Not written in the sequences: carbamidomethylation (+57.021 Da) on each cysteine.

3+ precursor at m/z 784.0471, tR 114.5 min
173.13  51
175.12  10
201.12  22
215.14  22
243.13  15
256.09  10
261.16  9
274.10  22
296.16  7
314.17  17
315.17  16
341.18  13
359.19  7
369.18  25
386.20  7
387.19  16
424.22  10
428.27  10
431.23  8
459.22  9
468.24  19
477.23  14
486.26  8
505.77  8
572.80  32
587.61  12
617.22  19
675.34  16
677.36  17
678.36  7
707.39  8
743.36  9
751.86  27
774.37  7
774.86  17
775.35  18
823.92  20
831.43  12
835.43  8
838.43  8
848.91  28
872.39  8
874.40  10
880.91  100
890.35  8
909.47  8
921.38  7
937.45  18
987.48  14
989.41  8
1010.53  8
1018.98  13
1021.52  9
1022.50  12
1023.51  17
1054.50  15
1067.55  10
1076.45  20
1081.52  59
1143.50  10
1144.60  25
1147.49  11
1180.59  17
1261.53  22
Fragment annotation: 175.12 y(1), 428.27 y(3), 1144.60 y(10), 572.80 y(10)++, 880.91 y(16)++, 937.45 y(17)++, 1018.98 y(18)++, 1054.50 y(19)++, 243.13 b(2), 314.17 b(3), 477.23 b(4), 848.91 y(16)-CH4SO++, 872.39 y(16)-NH3++, 1022.50 y(19)-CH4SO++, 296.16 b(3)-H2O, 459.22 b(4)-H2O, 215.14 a(2), 617.22 PAGEM(ox)D internal
Peptide: ELAYLPAGEM(ox)DPHGVPNDRPR - 90%
Modifications: oxidation on M10
Matched intensity: 36%
Backbone bonds with an ion: 7 of 20
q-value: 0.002

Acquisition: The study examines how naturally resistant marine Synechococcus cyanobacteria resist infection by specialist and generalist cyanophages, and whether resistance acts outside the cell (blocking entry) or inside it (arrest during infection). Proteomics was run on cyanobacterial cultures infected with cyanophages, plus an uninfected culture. Recorded for this sample: organism: Synechococcus; treatment: uninfected. Enzyme: trypsin. For these measurements the instrument was Q Exactive and fragmentation was done by HCD.